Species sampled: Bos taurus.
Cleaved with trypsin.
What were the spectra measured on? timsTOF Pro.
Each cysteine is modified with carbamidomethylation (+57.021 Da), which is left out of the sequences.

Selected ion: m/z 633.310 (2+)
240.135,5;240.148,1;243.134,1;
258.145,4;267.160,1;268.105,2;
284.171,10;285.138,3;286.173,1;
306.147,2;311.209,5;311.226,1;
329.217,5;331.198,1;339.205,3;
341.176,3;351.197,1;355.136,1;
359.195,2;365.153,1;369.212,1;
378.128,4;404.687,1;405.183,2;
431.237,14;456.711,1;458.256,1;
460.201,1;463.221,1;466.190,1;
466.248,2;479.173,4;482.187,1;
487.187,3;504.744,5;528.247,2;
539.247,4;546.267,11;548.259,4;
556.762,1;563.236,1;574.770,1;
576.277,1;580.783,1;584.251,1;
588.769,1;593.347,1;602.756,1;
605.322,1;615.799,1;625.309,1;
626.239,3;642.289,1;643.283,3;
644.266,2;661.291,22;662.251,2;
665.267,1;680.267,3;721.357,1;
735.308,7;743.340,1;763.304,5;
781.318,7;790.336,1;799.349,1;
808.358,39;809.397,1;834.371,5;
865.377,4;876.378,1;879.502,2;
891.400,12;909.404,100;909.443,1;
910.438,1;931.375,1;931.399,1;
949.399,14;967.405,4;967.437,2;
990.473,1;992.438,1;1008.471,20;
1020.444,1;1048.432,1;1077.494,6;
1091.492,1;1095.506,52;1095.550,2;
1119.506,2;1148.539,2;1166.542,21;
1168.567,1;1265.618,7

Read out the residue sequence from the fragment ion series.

The 2+ precursor at m/z 633.310 corresponds to a neutral mass of 1264.605 Da.

In the y series, reading runs from the C-terminus and begins at water plus a proton (19.018):
y2 284.171: +265.153 = a mass that would fit H + K
y3 431.237: +147.066 = F
y4 546.267: +115.030 = D
y5 661.291: +115.024 = D
y6 808.358: +147.067 = F
y7 909.404: +101.046 = T
y8 1008.471: +99.067 = V
y9 1095.506: +87.035 = S
y10 1166.542: +71.036 = A
Mass difference, last y ion to MH+: 99.07 = V

Reading from the N-terminal end, the b series starts at a proton (1.007):
b? 258.145: +257.138 = a mass that would fit E + K, or R + T
b? 458.256: +200.111 = a mass that would fit L/I + S, or T + V
b? 605.322: +147.066 = F
b? 1119.506: +514.184 = unidentified residues
From: last b ion; to: whole peptide (MH+ - H2O); difference: 128.10 = K

Joining the ladders at b 1119.506 and y 284.171: 137.06 = H

The matched peptide reads VASVTFDDFHK and has a calculated mass of 1264.609 Da.

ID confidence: very strong
Fragment ions: 240.135 b3-H2O; 258.145 b3; 284.171 y2; 339.205 b4-H2O; 378.128 int(FDD); 404.687 y6++; 431.237 y3; 458.256 b5; 479.173 int(TFDD); 504.744 y8++; 528.247 y4-H2O; 539.247 y9-H2O++; 546.267 y4; 548.259 y9++; 574.770 y10-H2O++; 605.322 b6; 643.283 y5-H2O; 644.266 y5-NH3; 661.291 y5; 808.358 y6; 891.400 y7-H2O; 909.404 y7; 990.473 y8-H2O; 1008.471 y8; 1077.494 y9-H2O; 1095.506 y9; 1119.506 b10; 1148.539 y10-H2O; 1166.542 y10; 1265.618 precursor